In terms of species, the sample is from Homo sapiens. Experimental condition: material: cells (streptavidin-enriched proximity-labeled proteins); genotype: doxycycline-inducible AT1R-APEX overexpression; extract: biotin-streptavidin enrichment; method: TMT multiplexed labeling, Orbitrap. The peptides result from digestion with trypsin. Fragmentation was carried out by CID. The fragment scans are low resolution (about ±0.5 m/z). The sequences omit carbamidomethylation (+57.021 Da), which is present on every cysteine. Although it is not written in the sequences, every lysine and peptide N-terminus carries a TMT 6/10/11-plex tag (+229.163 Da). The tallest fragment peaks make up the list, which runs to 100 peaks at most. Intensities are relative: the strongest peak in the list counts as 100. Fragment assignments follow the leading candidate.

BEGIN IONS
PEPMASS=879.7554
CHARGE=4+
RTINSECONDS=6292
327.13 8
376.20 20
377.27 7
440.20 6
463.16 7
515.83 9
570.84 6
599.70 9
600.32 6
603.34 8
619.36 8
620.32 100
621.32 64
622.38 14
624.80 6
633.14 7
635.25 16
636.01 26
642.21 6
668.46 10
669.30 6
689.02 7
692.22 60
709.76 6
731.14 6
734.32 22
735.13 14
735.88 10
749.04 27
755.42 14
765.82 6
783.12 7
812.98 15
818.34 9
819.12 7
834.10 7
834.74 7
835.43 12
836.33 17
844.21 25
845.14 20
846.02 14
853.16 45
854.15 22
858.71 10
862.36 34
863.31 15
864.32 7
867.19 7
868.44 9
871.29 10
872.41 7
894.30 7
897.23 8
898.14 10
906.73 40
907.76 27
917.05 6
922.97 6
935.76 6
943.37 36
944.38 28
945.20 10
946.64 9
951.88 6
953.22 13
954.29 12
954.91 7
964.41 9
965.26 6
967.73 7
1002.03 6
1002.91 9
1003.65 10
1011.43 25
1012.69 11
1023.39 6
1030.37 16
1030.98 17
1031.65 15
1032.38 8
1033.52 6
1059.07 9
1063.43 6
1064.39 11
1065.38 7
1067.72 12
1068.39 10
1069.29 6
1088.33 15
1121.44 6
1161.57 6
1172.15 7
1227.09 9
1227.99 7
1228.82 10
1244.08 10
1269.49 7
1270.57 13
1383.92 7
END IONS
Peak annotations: 376.20 (y1), 620.32 (y3), 734.32 (y4), 835.43 (y5), 964.41 (y6), 1063.43 (y7), 853.16 (y13++), 1011.43 (y16++), 1067.72 (y17++), 1244.08 (y21++), 603.34 (b3), 943.37 (b6), 1030.37 (b7), 906.73 (b15++), 954.91 (b16++), 1064.39 (b18++), 1227.09 (b21++), 818.34 (y5-NH3), 735.13 (y4 iso1), 965.26 (y6 iso1)
Leading candidate: FLLQLVSPAAILDNSPAFLNVVETNPFK, 99%
Mods: only the fixed ones; Formula: C160[13C]8H265N35[15N]2O44; Calculated mass: 3514.9845 Da; Precursor error: +2.3 ppm; Share of listed intensity explained: 30%; Species: Homo sapiens; Order not fixed by the main ion series: F1-L3, Q4-V6, P8-I11, D13-S15, A17-F18, L19-V21, P26-F27